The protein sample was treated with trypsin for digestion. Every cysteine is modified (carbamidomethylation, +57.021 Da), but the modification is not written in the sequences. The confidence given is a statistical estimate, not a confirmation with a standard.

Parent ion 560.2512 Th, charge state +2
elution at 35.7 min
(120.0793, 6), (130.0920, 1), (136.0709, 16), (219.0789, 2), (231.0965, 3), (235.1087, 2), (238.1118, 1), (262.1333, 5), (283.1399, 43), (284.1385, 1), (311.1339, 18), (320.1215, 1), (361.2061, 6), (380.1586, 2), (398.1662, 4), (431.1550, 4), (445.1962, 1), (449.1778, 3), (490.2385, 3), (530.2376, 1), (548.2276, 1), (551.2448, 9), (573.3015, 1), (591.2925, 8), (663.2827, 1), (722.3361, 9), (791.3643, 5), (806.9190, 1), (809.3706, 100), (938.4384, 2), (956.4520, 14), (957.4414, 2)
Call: YFSMTEVDK (prob. 99%)
Modified residues: none
Calculated mass: 1118.4954 Da
Precursor mass error: -6.8 ppm
Bonds covered: 7 of 8
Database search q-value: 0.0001
Measured neutral mass: 1118.488 Da
Residues whose order the peaks leave open: D8-K9
Peak assignments: 120.0793 is immonium F, 136.0709 is a1, 219.0789 is internal SM, 231.0965 is internal TE, 235.1087 is internal FS, 262.1333 is y2, 283.1399 is a2, 284.1385 is a2+i, 311.1339 is b2, 320.1215 is internal SMT, 361.2061 is y3, 380.1586 is b3-H2O, 398.1662 is b3, 490.2385 is y4, 551.2448 is p-H2O^2, 573.3015 is y5-H2O, 591.2925 is y5, 722.3361 is y6, 791.3643 is y7-H2O, 809.3706 is y7, 938.4384 is y8-H2O, 956.4520 is y8, 957.4414 is y8+i